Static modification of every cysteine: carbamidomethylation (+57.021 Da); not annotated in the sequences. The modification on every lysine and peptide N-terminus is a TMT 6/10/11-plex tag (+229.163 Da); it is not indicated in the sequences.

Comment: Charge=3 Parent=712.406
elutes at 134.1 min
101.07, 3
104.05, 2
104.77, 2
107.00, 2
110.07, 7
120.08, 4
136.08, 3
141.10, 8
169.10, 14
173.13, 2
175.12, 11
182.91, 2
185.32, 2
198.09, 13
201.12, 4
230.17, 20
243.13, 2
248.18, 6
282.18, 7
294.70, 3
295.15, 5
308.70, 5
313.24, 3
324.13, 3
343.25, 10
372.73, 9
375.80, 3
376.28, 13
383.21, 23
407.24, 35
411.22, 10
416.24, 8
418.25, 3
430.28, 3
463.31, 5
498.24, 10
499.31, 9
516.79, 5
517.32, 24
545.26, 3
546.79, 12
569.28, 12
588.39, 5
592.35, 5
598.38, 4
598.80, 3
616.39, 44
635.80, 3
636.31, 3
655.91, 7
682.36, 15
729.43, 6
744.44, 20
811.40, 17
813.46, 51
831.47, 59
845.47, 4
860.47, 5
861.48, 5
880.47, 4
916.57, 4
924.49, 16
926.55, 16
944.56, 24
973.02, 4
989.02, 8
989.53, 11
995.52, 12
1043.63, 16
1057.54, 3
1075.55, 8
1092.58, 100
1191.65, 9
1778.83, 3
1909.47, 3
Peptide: ISSVQSIVPALEIAN(+0.98)AHR
Confidence in the match: 99%
Elemental formula: C91[13C]4H160N25[15N]O29
Theoretical neutral mass: 2134.1949 Da
Share of listed intensity explained: 75%
What each peak is: imm(Q) (101.07), imm(H) (110.07), internal-PA-CO (141.10), internal-PA (169.10), internal-SI-CO (173.13), y1 (175.12), internal-SI (201.12), cleaved tag (230.17), internal-LE (243.13), internal-PAL (282.18), y2-NH3 (295.15), b1 (343.25), y3 (383.21), internal-PALE (411.22), b2 (430.28), y4 (498.24), b3-H2O (499.31), b3 (517.32), y10^2 (546.79), y5 (569.28), a4 (588.39), b4-H2O (598.38), b4 (616.39), y6 (682.36), b5 (744.44), y7 (811.40), b6-H2O (813.46), b6 (831.47), a7 (916.57), y8 (924.49), b7-H2O (926.55), b7 (944.56), y9 (995.52), b8 (1043.63), y10-NH3 (1075.55), y10 (1092.58), y11 (1191.65)

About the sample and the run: The sample originates from Felis catus. Cleavage enzyme: trypsin. Data were collected on Orbitrap Fusion Lumos.